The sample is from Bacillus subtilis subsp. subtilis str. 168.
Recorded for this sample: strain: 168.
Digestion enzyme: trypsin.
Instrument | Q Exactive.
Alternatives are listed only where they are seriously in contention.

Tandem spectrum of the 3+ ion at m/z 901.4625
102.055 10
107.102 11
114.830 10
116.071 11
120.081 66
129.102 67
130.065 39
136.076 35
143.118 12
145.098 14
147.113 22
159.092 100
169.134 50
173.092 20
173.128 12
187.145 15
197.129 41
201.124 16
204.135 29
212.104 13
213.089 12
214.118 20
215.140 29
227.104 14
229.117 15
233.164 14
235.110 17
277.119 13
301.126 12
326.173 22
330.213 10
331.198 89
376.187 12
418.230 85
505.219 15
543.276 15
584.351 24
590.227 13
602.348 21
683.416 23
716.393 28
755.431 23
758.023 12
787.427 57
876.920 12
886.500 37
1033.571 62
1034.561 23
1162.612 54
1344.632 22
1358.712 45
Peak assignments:
immonium E 102.055
immonium F 120.081
y1-H2O 129.102
y1 147.113
immonium W 159.092
PV-CO internal 169.134
LS-CO internal 173.128
PV internal 197.129
LS internal 201.124
DP internal 213.089
VN internal 214.118
ID internal 229.117
EF internal 277.119
PVE internal 326.173
y3 331.198
VEF internal 376.187
y4 418.230
b5 543.276
y6 602.348
y7 716.393
b7 755.431
y8 787.427
y9 886.500
y10 1033.571
y11 1162.612
b12 1344.632
Sequences that fit:
1. GEKIDIVNWSSDPVEFVANALSPSK | almost certain, 99%
PTMs: none | Theoretical neutral mass: 2701.3599 Da | Share of listed intensity explained: 67% | Bond coverage: 12 of 24 | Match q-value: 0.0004 | Protein match: Transcription termination/antitermination protein NusA (nusA, P32727) | Location: 267-291 | Organism: Bacillus subtilis | Measured neutral mass: 2701.366 Da | Residues whose order the peaks leave open: G1-D5, I6-V7, N8-D12, P13-V14, A20-L21, P23-S24